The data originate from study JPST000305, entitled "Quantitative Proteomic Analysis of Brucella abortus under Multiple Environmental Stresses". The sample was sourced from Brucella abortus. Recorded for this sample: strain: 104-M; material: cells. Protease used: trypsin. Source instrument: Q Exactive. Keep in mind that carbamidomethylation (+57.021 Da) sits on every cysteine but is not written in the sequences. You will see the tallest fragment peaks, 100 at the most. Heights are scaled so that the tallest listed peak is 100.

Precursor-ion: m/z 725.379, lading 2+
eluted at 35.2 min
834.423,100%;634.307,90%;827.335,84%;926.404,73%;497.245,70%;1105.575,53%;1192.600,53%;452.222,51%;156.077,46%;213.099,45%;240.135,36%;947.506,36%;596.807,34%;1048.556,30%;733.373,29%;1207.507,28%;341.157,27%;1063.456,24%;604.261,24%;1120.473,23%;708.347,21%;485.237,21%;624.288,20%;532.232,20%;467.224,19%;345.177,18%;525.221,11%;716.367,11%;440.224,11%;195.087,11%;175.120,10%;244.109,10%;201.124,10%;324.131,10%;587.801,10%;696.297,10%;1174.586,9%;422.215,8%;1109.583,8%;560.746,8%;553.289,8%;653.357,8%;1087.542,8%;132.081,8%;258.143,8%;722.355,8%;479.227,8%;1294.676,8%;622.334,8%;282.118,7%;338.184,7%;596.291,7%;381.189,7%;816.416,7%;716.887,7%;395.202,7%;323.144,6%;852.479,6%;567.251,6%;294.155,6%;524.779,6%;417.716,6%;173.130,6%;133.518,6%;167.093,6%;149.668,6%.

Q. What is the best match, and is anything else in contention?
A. GSLSGTITVHGVQGH
Conf.: 99%

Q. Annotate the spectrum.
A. 156.077 = y1, 173.130 = int. SL-CO, 195.087 = y2-H2O, 201.124 = int. SL, 213.099 = y2, 240.135 = b3-H2O, 258.143 = b3, 294.155 = int. VHG, 323.144 = y3-H2O, 324.131 = y3-NH3, 338.184 = int. TVH, 341.157 = y3, 345.177 = b4, 395.202 = int. TVHG, 417.716 = y8^2, 422.215 = y4-H2O, 440.224 = y4, 485.237 = b6-H2O, 497.245 = y5, 524.779 = y10^2, 553.289 = y11^2, 587.801 = y12-H2O^2, 596.807 = y12^2, 634.307 = y6, 653.357 = y13^2, 716.367 = parent-H2O^2, 733.373 = y7, 816.416 = y8-H2O, 834.423 = y8, 947.506 = y9, 1048.556 = y10, 1105.575 = y11, 1109.583 = b12, 1174.586 = y12-H2O, 1192.600 = y12, 1294.676 = b14

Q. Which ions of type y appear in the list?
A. y1, y2, y3, y4, y5, y6, y7, y8, y9, y10, y11, y12 and y13.

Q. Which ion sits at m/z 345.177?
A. m/z 345.177 is b4: the first 4 residues (GSLS), charge 1+.

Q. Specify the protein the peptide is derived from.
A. Succinyl-diaminopimelate desuccinylase (dapE, Q576T3), residues 187 to 201.

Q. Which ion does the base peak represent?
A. m/z 834.423 is labelled y8, which refers to the last 8 residues (TVHGVQGH), charge 1+.